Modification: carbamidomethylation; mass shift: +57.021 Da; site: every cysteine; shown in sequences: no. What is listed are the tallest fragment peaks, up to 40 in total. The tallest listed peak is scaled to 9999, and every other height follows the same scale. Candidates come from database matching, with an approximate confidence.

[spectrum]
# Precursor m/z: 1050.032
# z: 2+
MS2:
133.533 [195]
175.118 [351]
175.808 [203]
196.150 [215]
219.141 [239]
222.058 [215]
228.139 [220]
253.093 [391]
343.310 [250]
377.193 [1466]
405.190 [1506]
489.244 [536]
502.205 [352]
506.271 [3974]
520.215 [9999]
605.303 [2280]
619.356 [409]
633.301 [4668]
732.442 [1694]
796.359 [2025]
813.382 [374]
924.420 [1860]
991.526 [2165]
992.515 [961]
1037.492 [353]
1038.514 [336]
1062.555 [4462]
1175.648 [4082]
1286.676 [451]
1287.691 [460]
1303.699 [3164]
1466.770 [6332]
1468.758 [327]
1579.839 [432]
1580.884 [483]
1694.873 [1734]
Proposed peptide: LN(-nh3)GHDIYQLAGSDIIPYAR, 0.65; or something else, 0.35
Ion assignments:
ion	m/z
y1	175.118
internal HD	253.093
a4	377.193
b4	405.190
y4-NH3	489.244
b5-H2O	502.205
y4	506.271
b5	520.215
a6	605.303
y5	619.356
b6	633.301
y6	732.442
b7	796.359
b8	924.420
y9	991.526
b9	1037.492
y10	1062.555
y11	1175.648
y12-NH3	1286.676
y12	1303.699
y13	1466.770
y14	1579.839
y15	1694.873

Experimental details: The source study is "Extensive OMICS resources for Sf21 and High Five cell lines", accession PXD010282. Organisms in this study: Spodoptera frugiperda and Trichoplusia ni. Sample conditions: strain: High Five; material: cells; extract: tryptic peptides, high pH reversed-phase prefractionated; method: MaxQuant Andromeda peak list, HCD FTMS. The proteins had been digested by trypsin. These are deconvoluted peaks, so an ion of higher charge, the precursor included, can appear at its 1+ m/z.